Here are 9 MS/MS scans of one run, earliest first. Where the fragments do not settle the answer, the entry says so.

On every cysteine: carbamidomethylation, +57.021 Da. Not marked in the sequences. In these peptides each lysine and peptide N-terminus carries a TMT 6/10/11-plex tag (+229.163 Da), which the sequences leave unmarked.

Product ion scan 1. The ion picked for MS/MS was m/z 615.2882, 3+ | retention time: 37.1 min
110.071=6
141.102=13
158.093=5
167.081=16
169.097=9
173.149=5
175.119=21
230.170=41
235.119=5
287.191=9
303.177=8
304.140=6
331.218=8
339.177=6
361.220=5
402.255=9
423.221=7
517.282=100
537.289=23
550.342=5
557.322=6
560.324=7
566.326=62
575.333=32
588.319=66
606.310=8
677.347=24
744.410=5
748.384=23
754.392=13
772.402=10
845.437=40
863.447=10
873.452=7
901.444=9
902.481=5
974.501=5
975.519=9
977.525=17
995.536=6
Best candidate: TADAPSEPAAS[Phospho]PHQR
Certainty: 99%
Chemical formula: C71[13C]4H120N22[15N]O29P | From protein: Protein FAM171A1 (FAM171A1, Q5VUB5) | Measured neutral mass: 1842.843 Da
Identified fragments: 110.07 (immonium H) | 141.10 (internal-AP-CO) | 158.09 (y1-NH3) | 169.10 (internal-AP) | 175.12 (y1) | 230.17 (tag ion) | 235.12 (internal-PH) | 303.18 (y2) | 331.22 (b1) | 339.18 (y6-H3PO4^2) | 402.26 (b2) | 423.22 (y8-H3PO4^2) | 517.28 (b3) | 537.29 (y4) | 560.32 (a4) | 588.32 (b4) | 606.31 (y5-H3PO4) | 677.35 (y6-H3PO4) | 744.41 (a6) | 748.38 (y7-H3PO4) | 754.39 (b6-H2O) | 772.40 (b6) | 845.44 (y8-H3PO4) | 873.45 (a7) | 901.44 (b7)

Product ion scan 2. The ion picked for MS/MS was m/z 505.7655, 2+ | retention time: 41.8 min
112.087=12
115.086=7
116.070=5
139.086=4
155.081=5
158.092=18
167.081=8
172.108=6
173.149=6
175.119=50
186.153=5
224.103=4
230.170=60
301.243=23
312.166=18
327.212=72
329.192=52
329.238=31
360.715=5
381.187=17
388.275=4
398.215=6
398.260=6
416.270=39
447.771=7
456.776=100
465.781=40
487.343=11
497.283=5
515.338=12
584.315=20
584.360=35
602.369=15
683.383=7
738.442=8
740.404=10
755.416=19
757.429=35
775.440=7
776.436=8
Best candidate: VSVS[Phospho]PGR
Certainty: 99%
Chemical formula: C37[13C]4H73N11[15N]O15P | From protein: Serine/arginine repetitive matrix protein 1 (SRRM1, Q8IYB3) | Measured neutral mass: 1009.516 Da
Identified fragments: 112.09 (immonium R-NH3) | 155.08 (internal-PG) | 158.09 (y1-NH3) | 175.12 (y1) | 230.17 (tag ion) | 301.24 (a1) | 312.17 (y3-NH3) | 329.19 (y3) | 329.24 (b1) | 388.28 (a2) | 398.22 (y4-H3PO4) | 398.26 (b2-H2O) | 416.27 (b2) | 456.78 (parent-H3PO4^2) | 487.34 (a3) | 497.28 (y5-H3PO4) | 515.34 (b3) | 584.32 (y6-H3PO4) | 584.36 (b4-H3PO4)

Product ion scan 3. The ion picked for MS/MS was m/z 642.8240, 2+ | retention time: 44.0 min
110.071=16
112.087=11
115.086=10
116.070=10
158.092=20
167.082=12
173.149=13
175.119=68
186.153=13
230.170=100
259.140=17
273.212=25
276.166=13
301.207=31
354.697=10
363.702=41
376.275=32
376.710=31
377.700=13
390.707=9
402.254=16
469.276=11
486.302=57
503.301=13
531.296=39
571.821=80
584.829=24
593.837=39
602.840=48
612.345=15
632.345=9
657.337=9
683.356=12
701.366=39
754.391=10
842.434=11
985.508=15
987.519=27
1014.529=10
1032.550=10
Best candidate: ATETS[Phospho]PLTR
Certainty: 99%
Chemical formula: C48[13C]4H91N13[15N]O21P | From protein: Kinesin-like protein KIF21B (KIF21B, O75037) | Measured neutral mass: 1283.633 Da
Identified fragments: 112.09 (immonium R-NH3) | 158.09 (y1-NH3) | 175.12 (y1) | 230.17 (tag ion) | 259.14 (y2-NH3) | 273.21 (a1) | 276.17 (y2) | 301.21 (b1) | 402.25 (b2) | 469.28 (y4-NH3) | 486.30 (y4) | 503.30 (a3) | 531.30 (b3) | 593.84 (parent-H3PO4^2) | 632.35 (b4) | 701.37 (b5-H3PO4)

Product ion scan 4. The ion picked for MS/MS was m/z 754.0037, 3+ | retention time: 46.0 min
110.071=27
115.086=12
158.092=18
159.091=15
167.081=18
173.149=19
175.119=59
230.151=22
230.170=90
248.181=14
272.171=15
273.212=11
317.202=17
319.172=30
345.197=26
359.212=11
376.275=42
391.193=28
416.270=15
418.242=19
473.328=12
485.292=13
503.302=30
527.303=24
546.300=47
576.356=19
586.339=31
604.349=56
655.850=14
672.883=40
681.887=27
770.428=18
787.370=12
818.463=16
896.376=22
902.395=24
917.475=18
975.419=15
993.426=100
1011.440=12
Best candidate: SVSTPSEAGSQDS[Phospho]GDGAVGSR
Certainty: 98%
Chemical formula: C83[13C]4H144N26[15N]O41P | From protein: Cytoplasmic dynein 1 intermediate chain 2 (DYNC1I2, Q13409) | Measured neutral mass: 2258.989 Da
Identified fragments: 158.09 (y1-NH3) | 175.12 (y1) | 230.17 (tag ion) | 317.20 (b1) | 319.17 (y3) | 416.27 (b2) | 418.24 (y4) | 485.29 (b3-H2O) | 503.30 (b3) | 546.30 (y6) | 576.36 (a4) | 586.34 (b4-H2O) | 604.35 (b4) | 770.43 (b6-H2O) | 787.37 (y9-H3PO4) | 902.40 (y10-H3PO4) | 917.48 (b7)

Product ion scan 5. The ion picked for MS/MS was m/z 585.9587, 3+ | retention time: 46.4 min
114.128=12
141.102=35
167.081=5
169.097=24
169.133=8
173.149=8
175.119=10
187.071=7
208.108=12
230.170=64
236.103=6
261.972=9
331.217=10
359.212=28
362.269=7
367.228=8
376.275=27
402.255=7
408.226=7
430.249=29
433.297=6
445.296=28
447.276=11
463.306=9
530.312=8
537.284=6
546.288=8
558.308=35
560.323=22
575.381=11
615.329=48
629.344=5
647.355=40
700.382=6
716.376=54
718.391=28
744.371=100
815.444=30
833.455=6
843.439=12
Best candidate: EAQGEVPASDS[Phospho]K
Certainty: 70%
Not ruled out: EAQGEVPAS[Phospho]DSK (25%)
The fragments leave the site open.
From protein: Sodium-dependent phosphate transport protein 2B (SLC34A2, O95436) | Measured neutral mass: 1754.854 Da
Identified fragments under the best match: 141.10 (internal-PA-CO) | 169.10 (internal-PA) | 187.07 (internal-GE) | 230.17 (tag ion) | 331.22 (a1) | 359.21 (b1) | 376.28 (y1) | 402.26 (a2) | 408.23 (y6-H3PO4^2) | 430.25 (b2) | 445.30 (y2-H3PO4) | 530.31 (a3) | 558.31 (b3) | 560.32 (y3-H3PO4) | 615.33 (b4) | 647.36 (y4-H3PO4) | 716.38 (a5) | 718.39 (y5-H3PO4) | 744.37 (b5) | 815.44 (y6-H3PO4) | 843.44 (b6)

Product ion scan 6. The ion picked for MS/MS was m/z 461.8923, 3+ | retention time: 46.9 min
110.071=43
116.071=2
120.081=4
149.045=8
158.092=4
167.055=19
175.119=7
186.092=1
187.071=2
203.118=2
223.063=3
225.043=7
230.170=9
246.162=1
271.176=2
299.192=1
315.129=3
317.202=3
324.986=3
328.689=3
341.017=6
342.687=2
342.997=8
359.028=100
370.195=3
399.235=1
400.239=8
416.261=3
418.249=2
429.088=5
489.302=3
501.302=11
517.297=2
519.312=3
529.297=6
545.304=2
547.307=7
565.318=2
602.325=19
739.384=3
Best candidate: ST[Phospho]FHGEQLR
Certainty: 85%
Not ruled out: S[Phospho]TFHGEQLR (15%)
The fragments leave the site open.
Chemical formula: C54[13C]4H92N16[15N]O20P | From protein: Serine/threonine-protein kinase MARK1 (MARK1, Q9P0L2) | Measured neutral mass: 1382.655 Da
Identified fragments under the best match: 110.07 (immonium H) | 120.08 (immonium F) | 158.09 (y1-NH3) | 175.12 (y1) | 230.17 (tag ion) | 271.18 (y2-NH3) | 315.13 (internal-GEQ) | 317.20 (b1) | 342.69 (b4-H3PO4^2) | 370.20 (y6^2) | 399.24 (y3-NH3) | 400.24 (b2-H3PO4) | 416.26 (y3) | 545.30 (y4) | 547.31 (b3-H3PO4) | 602.33 (y5) | 739.38 (y6)

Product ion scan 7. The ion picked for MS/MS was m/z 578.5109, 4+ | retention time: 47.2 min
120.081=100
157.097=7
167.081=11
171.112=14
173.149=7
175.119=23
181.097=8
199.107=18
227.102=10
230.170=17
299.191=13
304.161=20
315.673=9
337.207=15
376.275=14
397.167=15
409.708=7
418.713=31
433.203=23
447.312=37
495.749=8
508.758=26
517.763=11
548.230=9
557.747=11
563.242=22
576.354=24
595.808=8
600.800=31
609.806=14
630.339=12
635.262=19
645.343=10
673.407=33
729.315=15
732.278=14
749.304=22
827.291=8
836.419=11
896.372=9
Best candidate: ERDHS[Phospho]PTPSVFNSDEER
Certainty: 95%
Chemical formula: C90[13C]4H145N27[15N]O38P | From protein: Pre-mRNA 3'-end-processing factor FIP1 (FIP1L1, Q6UN15) | Measured neutral mass: 2310.014 Da
Identified fragments: 120.08 (immonium F) | 171.11 (internal-PT-CO) | 175.12 (y1) | 181.10 (internal-PT-H2O) | 199.11 (internal-PT) | 230.17 (tag ion) | 304.16 (y2) | 315.67 (b3^2) | 418.71 (b5-H3PO4^2) | 433.20 (y3) | 517.76 (b7-H3PO4^2) | 548.23 (y4) | 557.75 (b7-H2O^2) | 609.81 (b9-H3PO4^2) | 630.34 (b3) | 635.26 (y5) | 732.28 (y6-NH3) | 749.30 (y6) | 836.42 (b5-H3PO4) | 896.37 (y7)

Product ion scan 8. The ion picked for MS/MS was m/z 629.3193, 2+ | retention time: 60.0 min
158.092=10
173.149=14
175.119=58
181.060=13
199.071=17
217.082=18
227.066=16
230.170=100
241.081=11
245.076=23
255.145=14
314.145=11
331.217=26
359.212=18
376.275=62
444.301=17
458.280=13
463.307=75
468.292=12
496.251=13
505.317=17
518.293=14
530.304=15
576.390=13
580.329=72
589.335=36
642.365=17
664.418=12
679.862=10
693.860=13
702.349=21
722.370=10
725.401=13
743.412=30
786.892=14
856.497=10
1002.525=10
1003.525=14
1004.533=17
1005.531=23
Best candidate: TIS[Phospho]ETIER
Certainty: 95%
Chemical formula: C47[13C]4H90N12[15N]O21P | From protein: Threonine--tRNA ligase 1, cytoplasmic (TARS1, P26639) | Measured neutral mass: 1256.624 Da
Identified fragments: 158.09 (y1-NH3) | 175.12 (y1) | 230.17 (tag ion) | 331.22 (b1) | 444.30 (b2) | 518.29 (y4) | 580.33 (parent-H3PO4^2) | 642.37 (b4-H3PO4) | 743.41 (b5-H3PO4) | 856.50 (b6-H3PO4)

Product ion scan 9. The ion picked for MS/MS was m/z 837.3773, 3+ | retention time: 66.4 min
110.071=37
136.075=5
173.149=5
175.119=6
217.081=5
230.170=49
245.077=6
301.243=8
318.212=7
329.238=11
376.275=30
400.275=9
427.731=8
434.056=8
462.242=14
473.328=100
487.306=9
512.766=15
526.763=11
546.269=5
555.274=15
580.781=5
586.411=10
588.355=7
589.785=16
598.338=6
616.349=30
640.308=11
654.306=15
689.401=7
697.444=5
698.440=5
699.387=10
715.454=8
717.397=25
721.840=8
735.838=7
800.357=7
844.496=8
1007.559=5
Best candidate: VASETHS[Phospho]EGS[Phospho]EYEELPK
Certainty: 90%
Not ruled out: VASETHS[Phospho]EGSEY[Phospho]EELPK (5%)
The fragments leave the site open.
Chemical formula: C96[13C]8H164N22[15N]2O43P2 | From protein: Protein PRRC2B (PRRC2B, Q5JSZ5) | Measured neutral mass: 2509.110 Da
Identified fragments under the best match: 110.07 (immonium H) | 136.08 (immonium Y) | 217.08 (internal-SE) | 230.17 (tag ion) | 301.24 (a1) | 329.24 (b1) | 376.28 (y1) | 400.28 (b2) | 427.73 (b6^2) | 462.24 (b7-H3PO4^2) | 473.33 (y2) | 487.31 (b3) | 526.76 (b8-H3PO4^2) | 555.27 (b9-H3PO4^2) | 586.41 (y3) | 588.36 (a4) | 598.34 (b4-H2O) | 616.35 (b4) | 689.40 (a5) | 697.44 (y4-H2O) | 699.39 (b5-H2O) | 715.45 (y4) | 717.40 (b5) | 844.50 (y5) | 1007.56 (y6)

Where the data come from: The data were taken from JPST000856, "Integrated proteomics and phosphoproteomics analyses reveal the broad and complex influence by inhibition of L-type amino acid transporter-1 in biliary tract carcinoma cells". Sample from Homo sapiens. Conditions of this sample: strain: KKU-055; material: biliary tract cancer cells; extract: IMAC phosphopeptide enrichment. enzyme=trypsin. The instrument used was Q Exactive.